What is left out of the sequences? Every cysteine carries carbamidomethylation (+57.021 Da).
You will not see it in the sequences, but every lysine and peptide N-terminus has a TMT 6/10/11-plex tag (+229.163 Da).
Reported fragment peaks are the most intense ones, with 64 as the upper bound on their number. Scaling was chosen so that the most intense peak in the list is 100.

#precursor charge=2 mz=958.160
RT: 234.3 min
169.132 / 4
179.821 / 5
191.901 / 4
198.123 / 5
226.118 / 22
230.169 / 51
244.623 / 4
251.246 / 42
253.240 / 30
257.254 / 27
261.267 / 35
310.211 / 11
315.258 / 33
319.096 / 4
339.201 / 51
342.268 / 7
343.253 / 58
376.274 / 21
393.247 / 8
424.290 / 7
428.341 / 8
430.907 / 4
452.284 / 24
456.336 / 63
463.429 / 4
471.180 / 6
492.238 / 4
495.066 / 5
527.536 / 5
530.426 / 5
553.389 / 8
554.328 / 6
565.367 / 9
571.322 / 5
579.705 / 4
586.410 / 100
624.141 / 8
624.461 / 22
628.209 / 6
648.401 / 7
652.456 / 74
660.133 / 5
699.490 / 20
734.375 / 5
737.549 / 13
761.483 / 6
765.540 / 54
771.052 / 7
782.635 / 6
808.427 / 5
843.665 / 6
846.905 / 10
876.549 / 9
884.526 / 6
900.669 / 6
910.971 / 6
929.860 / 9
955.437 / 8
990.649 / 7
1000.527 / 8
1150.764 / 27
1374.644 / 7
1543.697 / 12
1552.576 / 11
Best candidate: ILPVIPQLIIPIK, 0.99
PTMs: only the fixed ones; Molecular formula: C89[13C]8H169N17[15N]2O19; Theoretical neutral mass: 1914.3051 Da; Backbone bonds with an ion: 9 of 12; Source protein: Uncharacterized protein (MGAL_10B018108, A0A8B6ES13); Protein positions: 137-149
Assigned peaks:
169.132 / 4 none
179.821 / 5 none
191.901 / 4 none
198.123 / 5 internal PQ-CO
226.118 / 22 internal PQ
230.169 / 51 whole tag
244.623 / 4 none
251.246 / 42 none
253.240 / 30 none
257.254 / 27 none
261.267 / 35 none
310.211 / 11 internal LPV
315.258 / 33 a1
319.096 / 4 none
339.201 / 51 internal IPQ
342.268 / 7 none
343.253 / 58 b1
376.274 / 21 y1
393.247 / 8 none
424.290 / 7 none
428.341 / 8 a2
430.907 / 4 none
452.284 / 24 internal IPQL
456.336 / 63 b2
463.429 / 4 none
471.180 / 6 none
492.238 / 4 none
495.066 / 5 none
527.536 / 5 none
530.426 / 5 none
553.389 / 8 b3
554.328 / 6 none
565.367 / 9 internal PQLII
571.322 / 5 none
579.705 / 4 none
586.410 / 100 y3
624.141 / 8 none
624.461 / 22 a4
628.209 / 6 none
648.401 / 7 internal PVIPQL
652.456 / 74 b4
660.133 / 5 none
699.490 / 20 y4
734.375 / 5 none
737.549 / 13 a5
761.483 / 6 none
765.540 / 54 b5
771.052 / 7 none
782.635 / 6 none
808.427 / 5 none
843.665 / 6 none
846.905 / 10 none
876.549 / 9 none
884.526 / 6 none
900.669 / 6 none
910.971 / 6 none
929.860 / 9 none
955.437 / 8 none
990.649 / 7 b7
1000.527 / 8 none
1150.764 / 27 y8
1374.644 / 7 none
1543.697 / 12 none
1552.576 / 11 none

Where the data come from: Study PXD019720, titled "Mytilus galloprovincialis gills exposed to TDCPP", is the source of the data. The sample comes from Mytilus galloprovincialis. Conditions of this sample: run type: fraction series; material: gills; mixed conditions: control, solvent control (acetone) and TDCPP 10 µg/L at 7 and 28 days; extract: high pH reversed-phase peptide fraction; fraction: fraction 8. Digestion of the proteins employed trypsin. Recorded on LTQ Orbitrap Elite.